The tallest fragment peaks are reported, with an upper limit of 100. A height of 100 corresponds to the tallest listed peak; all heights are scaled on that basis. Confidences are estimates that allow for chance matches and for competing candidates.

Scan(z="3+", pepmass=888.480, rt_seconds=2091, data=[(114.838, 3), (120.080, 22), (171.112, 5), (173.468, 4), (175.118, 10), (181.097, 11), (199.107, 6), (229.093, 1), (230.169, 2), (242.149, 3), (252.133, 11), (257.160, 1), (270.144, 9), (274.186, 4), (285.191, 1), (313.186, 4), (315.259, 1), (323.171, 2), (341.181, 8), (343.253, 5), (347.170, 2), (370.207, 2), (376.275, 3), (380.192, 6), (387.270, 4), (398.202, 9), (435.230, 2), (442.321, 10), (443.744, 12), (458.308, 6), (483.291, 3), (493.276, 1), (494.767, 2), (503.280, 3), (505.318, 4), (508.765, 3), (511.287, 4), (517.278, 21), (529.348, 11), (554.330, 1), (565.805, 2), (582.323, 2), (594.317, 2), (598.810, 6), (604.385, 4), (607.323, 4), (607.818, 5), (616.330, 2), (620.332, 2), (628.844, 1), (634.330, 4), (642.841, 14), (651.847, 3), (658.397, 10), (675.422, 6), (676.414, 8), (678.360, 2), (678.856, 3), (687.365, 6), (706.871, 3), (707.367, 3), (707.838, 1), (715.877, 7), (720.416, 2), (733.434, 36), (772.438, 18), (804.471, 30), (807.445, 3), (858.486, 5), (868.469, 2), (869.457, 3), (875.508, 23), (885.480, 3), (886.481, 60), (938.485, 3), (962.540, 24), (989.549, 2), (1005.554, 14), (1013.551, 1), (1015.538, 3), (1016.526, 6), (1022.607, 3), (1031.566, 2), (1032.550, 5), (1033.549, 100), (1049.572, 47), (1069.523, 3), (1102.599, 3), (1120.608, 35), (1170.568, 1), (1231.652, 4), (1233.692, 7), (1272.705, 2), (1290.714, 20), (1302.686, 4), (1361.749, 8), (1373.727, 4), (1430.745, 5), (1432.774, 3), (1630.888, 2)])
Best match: (tmt)-IVSENNFPTAAGLASSAAGFAALVR
Probability: 99%
Modified residues: a TMT 6/10/11-plex tag on the N-terminus
Molecular formula: C116[13C]4H192N31[15N]O36
Intensity explained: 78%
Bond coverage: 22 of 24
Species: Chaetomium thermophilum
Residues the ladder does not order: P8-T9, F20-A21
Matched peaks: 1033.549 [b7]; 886.481 [b6]; 1049.572 [y11]; 733.434 [y7]; 1120.608 [y12]; 804.471 [y8]; 962.540 [y10]; 875.508 [y9]; 120.080 [imm. F]; 1290.714 [y14]; 772.438 [b5]; 1005.554 [a7]; 529.348 [b3]; 252.133 [internal PTA-H2O]; 181.097 [internal PT-H2O]; 658.397 [b4]; 175.118 [y1]; 442.321 [b2]; 398.202 [internal PTAAG]; 270.144 [internal PTA]; 1361.749 [y15]; 676.414 [y6]; 341.181 [internal PTAA]; 1233.692 [y13]; 1016.526 [b7-NH3]; 458.308 [y4]; 199.107 [internal PT]; 858.486 [y9-NH3]; 1032.550 [y11-NH3]; 1430.745 [b12]; 343.253 [b1]; 171.112 [internal GL]; 1231.652 [b9]; 1302.686 [b10]; 1373.727 [b11]; 274.186 [y2]; 387.270 [y3]; 313.186 [internal AAGL]; 511.287 [internal PTAAGL]; 869.457 [b6-NH3]; 242.149 [internal AGL]; 1102.599 [y12-H2O]; 1015.538 [b7-H2O]; 230.169 [cleaved tag]; 1630.888 [y18]; 1031.566 [y11-H2O]; 1272.705 [y14-H2O]; 868.469 [b6-H2O]; 347.170 [internal AAGF]; 229.093 [internal NN]; 315.259 [a1]; 257.160 [y2-NH3]

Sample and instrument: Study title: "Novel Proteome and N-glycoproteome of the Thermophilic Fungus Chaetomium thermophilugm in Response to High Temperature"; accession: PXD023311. Species: Thermochaetoides thermophila. The proteins were cleaved with trypsin. These are HCD spectra acquired on Q Exactive Plus.